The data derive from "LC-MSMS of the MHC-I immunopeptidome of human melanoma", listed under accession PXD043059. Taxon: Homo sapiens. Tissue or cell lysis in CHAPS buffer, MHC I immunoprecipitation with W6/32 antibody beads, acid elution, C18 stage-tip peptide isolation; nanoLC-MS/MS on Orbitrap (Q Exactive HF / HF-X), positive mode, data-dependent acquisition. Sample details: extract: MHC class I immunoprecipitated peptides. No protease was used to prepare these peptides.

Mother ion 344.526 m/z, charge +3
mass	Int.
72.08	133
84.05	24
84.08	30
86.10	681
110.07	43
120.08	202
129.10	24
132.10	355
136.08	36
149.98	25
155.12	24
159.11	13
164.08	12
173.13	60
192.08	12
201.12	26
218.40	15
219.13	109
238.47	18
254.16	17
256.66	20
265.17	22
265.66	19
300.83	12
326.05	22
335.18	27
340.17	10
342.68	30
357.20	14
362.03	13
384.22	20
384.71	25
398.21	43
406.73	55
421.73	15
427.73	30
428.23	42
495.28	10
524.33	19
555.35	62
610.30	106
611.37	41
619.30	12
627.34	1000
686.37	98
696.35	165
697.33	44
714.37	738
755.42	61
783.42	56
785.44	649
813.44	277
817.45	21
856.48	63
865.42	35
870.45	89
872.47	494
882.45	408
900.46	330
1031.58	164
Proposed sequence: RARQDSVSL
How sure: very high
PTMs: none; Calculated monoisotopic mass: 1030.5520 Da; Matched intensity: 79%; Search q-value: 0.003; Observed mass: 1030.556 Da; Order not fixed by the main ion series: R1-Q4
Fragment assignments:
m/z 72.08: imm V
m/z 84.05: imm Q-NH3
m/z 86.10: imm L/I
m/z 132.10: y1
m/z 201.12: y2-H2O
m/z 219.13: y2
m/z 256.66: b4++
m/z 398.21: b7-H2O++
m/z 495.28: b4-NH3
m/z 610.30: b5-NH3
m/z 627.34: b5
m/z 686.37: a6
m/z 696.35: b6-H2O
m/z 697.33: b6-NH3
m/z 714.37: b6
m/z 785.44: a7
m/z 813.44: b7
m/z 872.47: a8
m/z 882.45: b8-H2O
m/z 900.46: b8